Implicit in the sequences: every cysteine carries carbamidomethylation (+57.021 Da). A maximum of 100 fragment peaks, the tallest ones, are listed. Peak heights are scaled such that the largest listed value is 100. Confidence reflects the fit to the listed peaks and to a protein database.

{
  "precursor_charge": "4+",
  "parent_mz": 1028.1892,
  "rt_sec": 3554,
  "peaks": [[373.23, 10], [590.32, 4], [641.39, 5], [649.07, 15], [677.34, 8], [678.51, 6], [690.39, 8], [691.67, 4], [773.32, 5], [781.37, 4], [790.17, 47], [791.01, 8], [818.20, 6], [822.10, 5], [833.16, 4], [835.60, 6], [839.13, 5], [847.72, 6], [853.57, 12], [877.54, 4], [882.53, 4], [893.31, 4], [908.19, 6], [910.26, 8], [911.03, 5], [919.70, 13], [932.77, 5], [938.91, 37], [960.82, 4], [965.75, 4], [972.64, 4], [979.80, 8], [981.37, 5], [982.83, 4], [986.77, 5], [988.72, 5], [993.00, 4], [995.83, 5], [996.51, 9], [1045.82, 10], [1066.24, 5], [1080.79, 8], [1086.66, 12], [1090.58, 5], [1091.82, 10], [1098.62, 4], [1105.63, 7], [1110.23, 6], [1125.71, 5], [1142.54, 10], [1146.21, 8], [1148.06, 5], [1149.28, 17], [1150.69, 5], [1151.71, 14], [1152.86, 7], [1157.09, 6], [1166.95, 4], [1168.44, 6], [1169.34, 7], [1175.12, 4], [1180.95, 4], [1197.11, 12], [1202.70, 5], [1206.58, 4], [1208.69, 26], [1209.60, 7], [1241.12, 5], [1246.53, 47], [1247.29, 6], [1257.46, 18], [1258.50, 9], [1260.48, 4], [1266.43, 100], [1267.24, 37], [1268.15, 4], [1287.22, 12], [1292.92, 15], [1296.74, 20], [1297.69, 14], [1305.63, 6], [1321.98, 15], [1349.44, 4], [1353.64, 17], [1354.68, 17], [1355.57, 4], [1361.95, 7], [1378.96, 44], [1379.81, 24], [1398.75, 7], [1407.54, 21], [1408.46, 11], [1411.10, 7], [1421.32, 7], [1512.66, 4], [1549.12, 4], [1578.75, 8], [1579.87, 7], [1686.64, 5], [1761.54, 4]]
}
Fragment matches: 373.23 -> y3; 641.39 -> b6; 649.07 -> y10 2+; 677.34 -> y11 2+; 690.39 -> y6; 790.17 -> y13 2+; 835.60 -> y7-H2O; 853.57 -> y7; 938.91 -> b25 3+; 979.80 -> b17-H2O 2+; 988.72 -> b17 2+; 996.51 -> y8-NH3 or y24 3+; 1146.21 -> y19 2+; 1246.53 -> b32 3+; 1266.43 -> b22 2+; 1292.92 -> y33 3+; 1296.74 -> y10; 1297.69 -> y10 isotope; 1321.98 -> y34 3+ or b34 3+; 1353.64 -> y11; 1354.68 -> a13; 1378.96 -> b24 2+; 1407.54 -> b25 2+; 1761.54 -> b30 2+
Proposed peptides:
1. FSPATHPSEGLEENYCRN[Deamidated]PDNDPQGPWCYTTDPEK (prob. 25%)
2. FSPATHPSEGLEEN[Deamidated]YCRNPDNDPQGPWCYTTDPEK (prob. 25%)
3. FSPATHPSEGLEENYCRNPDNDPQGPWCYTTDPEK at M+1 (prob. 15%)
4. FSPATHPSEGLEENYCRNPDN[Deamidated]DPQGPWCYTTDPEK (prob. 10%)
5. something else (prob. 25%)
Precursor neutral mass: 4108.728 Da

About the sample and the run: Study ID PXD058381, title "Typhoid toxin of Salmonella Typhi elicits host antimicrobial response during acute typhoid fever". Derived from Homo sapiens. The sample: material: blood plasma, immunodepleted of 14 abundant proteins. Protease: trypsin. These are CID spectra acquired on LTQ Orbitrap Elite. MS2 resolution: low (0.5 m/z tolerance).